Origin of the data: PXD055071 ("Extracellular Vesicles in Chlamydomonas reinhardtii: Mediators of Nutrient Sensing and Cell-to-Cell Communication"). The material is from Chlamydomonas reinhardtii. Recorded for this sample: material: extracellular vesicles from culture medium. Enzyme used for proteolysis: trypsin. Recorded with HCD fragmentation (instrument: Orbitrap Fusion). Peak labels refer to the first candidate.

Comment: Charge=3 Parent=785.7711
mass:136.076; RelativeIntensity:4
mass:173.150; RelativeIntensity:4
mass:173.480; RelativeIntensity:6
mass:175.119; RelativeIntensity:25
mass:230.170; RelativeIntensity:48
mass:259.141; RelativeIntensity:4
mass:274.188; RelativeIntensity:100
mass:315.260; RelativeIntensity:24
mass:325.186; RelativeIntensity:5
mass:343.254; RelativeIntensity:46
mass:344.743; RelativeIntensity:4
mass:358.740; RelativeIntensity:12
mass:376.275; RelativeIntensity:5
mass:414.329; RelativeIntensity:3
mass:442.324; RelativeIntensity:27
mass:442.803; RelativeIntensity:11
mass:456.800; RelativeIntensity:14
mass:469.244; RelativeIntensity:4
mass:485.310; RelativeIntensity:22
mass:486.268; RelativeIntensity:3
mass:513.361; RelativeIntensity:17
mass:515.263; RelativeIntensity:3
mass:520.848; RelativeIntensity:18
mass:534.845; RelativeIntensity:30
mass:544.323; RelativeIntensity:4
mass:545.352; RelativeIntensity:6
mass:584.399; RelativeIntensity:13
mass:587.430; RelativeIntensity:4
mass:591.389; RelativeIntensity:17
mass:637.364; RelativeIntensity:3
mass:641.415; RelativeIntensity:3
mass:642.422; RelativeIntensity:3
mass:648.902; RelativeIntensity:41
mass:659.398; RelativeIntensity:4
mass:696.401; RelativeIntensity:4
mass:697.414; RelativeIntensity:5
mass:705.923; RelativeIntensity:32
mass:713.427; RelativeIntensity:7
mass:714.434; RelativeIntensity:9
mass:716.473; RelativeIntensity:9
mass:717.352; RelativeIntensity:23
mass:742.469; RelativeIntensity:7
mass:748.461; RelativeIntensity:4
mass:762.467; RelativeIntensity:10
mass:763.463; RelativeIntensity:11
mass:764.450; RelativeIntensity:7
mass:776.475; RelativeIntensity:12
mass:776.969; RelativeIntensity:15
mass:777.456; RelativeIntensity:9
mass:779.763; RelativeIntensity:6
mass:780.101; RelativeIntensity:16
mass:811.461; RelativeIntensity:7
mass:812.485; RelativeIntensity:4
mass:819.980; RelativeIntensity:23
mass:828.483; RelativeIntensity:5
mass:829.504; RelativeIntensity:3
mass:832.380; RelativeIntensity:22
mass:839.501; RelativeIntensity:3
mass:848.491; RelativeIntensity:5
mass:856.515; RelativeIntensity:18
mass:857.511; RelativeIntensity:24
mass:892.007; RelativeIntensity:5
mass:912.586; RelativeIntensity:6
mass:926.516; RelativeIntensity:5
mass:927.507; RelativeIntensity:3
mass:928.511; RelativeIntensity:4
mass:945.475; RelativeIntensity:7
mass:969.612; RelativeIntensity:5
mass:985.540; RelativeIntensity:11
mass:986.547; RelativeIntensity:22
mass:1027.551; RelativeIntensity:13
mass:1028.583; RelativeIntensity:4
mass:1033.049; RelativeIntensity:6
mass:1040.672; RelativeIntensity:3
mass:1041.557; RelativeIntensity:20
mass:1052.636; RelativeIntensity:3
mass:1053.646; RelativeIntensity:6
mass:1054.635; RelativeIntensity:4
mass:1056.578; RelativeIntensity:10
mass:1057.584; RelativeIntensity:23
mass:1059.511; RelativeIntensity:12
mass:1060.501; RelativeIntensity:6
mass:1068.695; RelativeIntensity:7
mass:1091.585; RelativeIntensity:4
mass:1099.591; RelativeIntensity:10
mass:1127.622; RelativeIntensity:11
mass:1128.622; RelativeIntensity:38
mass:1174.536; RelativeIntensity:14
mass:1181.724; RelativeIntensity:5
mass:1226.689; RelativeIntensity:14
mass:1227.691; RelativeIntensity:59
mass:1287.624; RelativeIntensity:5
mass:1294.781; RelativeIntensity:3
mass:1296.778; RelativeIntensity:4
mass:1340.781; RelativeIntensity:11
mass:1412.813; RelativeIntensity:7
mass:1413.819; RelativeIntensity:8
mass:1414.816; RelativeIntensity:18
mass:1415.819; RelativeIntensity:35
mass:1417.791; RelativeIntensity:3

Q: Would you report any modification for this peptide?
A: Yes. Reportable: a TMT 6/10/11-plex tag on the N-terminus, a TMT 6/10/11-plex tag on K1 and deamidation on N16.

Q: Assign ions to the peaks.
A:
- y1, 175.12
- y2, 274.19
- y4, 486.27
- y7, 717.35
- y8, 832.38
- y9, 945.48
- y10, 1059.51
- y11, 1174.54
- y12, 1287.62
- b1, 587.43
- b2, 716.47
- b2^2+, 358.74
- b4, 912.59
- b4^2+, 456.80
- b5, 969.61
- b5^2+, 485.31
- b6, 1068.70
- b6^2+, 534.85
- b7^2+, 591.39
- b8^2+, 648.90
- b9^2+, 705.92
- b10^2+, 762.47
- b11^2+, 819.98
- b12^2+, 848.49
- b13^2+, 892.01
- b16^2+, 1041.56
- y4-NH3, 469.24
- b9-NH3^2+, 697.41
- b11-NH3^2+, 811.46
- b14-H2O^2+, 926.52
- b16-NH3^2+, 1033.05
- prec-H2O^3+, 779.76
- prec-NH3^3+, 780.10
- intact tag, 230.17

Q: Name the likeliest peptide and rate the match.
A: {"[TMT6plex]-K[TMT6plex]EPVGVIDNIDGSSPN[Deamidated]VR": "99%"}

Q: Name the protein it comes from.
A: Calcium/calmodulin-dependent protein kinase II association-domain domain-containing protein (CHLRE_16g661850v5, A0A2K3CTK5), residues 301 to 318 (not unique: other genes encoding it, 1).